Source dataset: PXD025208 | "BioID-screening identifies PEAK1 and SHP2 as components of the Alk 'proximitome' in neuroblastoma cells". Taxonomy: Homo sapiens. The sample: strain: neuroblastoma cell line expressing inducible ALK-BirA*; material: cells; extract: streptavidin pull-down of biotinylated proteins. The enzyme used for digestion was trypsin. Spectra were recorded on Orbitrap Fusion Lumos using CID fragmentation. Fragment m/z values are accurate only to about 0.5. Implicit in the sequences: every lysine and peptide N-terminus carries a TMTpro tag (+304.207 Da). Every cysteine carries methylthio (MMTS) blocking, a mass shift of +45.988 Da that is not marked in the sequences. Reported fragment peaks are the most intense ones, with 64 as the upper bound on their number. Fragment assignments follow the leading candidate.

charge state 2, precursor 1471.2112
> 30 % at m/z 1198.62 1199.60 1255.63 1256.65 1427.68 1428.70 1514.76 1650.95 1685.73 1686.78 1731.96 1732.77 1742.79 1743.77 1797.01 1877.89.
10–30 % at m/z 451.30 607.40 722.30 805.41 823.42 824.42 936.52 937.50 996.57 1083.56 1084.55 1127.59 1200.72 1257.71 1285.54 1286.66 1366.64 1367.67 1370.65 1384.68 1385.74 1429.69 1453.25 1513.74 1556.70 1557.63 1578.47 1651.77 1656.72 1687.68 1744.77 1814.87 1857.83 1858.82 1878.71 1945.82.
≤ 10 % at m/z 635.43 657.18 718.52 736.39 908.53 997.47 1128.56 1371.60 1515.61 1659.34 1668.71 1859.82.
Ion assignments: {"451.30": "y1 +K", "607.40": "y3 +GV", "736.39": "y4 +E", "996.57": "y6 +ME", "1127.59": "y7 +M", "1255.63": "y9 +GA", "1370.65": "y10 +D", "1427.68": "y11 +G", "1556.70": "y12 +E", "1742.79": "y14 +SV", "1857.83": "y15 +D", "635.43": "b3 +NSE", "722.30": "b4 +S", "823.42": "b5 +T", "936.52": "b6 +L", "1083.56": "b7 +F", "1285.54": "b9 +DS", "1384.68": "b10 +V", "1513.74": "b11 +E", "1685.73": "b13 +GD", "718.52": "y4-H2O", "805.41": "b5-H2O", "1366.64": "b10-H2O", "1668.71": "b13-NH3", "908.53": "a6", "1198.62": "y8 or b8", "937.50": "b6 iso1", "997.47": "y6 iso1", "1084.55": "b7 iso1", "1128.56": "y7 iso1", "1256.65": "y9 iso1", "1371.60": "y10 iso1", "1385.74": "b10 iso1", "1686.78": "b13 iso1", "1858.82": "y15 iso1"}
Likeliest peptide: NSESTLFDSVEGDGAMMEEGVK isolated at M+1
Confidence: firm, 98%
Close rivals: none
Modified residues: only the fixed ones; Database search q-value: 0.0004; Species: Homo sapiens; Neutral mass: 2940.408 Da (M+1 peak)